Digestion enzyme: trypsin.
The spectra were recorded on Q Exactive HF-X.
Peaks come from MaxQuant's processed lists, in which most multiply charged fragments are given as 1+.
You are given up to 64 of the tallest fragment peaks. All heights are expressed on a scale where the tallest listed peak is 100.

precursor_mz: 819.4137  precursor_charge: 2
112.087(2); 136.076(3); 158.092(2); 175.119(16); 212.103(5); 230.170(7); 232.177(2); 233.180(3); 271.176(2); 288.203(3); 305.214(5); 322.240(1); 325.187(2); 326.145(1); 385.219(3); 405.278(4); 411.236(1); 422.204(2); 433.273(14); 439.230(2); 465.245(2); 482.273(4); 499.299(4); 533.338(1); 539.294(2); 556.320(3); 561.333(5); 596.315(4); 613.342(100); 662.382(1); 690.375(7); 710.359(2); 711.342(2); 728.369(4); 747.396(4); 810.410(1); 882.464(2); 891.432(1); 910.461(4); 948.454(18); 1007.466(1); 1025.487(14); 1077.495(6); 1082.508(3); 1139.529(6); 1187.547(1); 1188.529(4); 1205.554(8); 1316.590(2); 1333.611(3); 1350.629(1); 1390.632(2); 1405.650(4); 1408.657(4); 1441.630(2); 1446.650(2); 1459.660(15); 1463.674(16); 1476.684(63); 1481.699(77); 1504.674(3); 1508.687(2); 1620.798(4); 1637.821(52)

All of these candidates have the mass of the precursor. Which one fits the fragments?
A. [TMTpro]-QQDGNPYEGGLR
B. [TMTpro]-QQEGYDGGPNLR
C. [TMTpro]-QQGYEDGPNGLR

B, which is [TMTpro]-QQEGYDGGPNLR. Matching b and y ions: 7 for A, 19 for B and 13 for C.

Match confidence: near certain
Peak assignments: immonium R-NH3 = 112.087, immonium Y = 136.076, y1-NH3 = 158.092, y1 = 175.119, internal-PN = 212.103, y2-NH3 = 271.176, y2 = 288.203, whole tag = 305.214, internal-PNL = 325.187, internal-GGPN = 326.145, y3-NH3 = 385.219, a1 = 405.278, b1 = 433.273, y4-NH3 = 482.273, y4 = 499.299, a2 = 533.338, y5-NH3 = 539.294, y5 = 556.320, b2 = 561.333, y6-NH3 = 596.315, y6 = 613.342, a3 = 662.382, b3 = 690.375, y7-H2O = 710.359, y7-NH3 = 711.342, y7 = 728.369, b4 = 747.396, parent-H2O++ = 810.410, a5 = 882.464, y8 = 891.432, b5 = 910.461, y9 = 948.454, b6 = 1025.487, y10 = 1077.495, b7 = 1082.508, b8 = 1139.529, y11-H2O = 1187.547, y11-NH3 = 1188.529, y11 = 1205.554, b10 = 1350.629, parent = 1637.821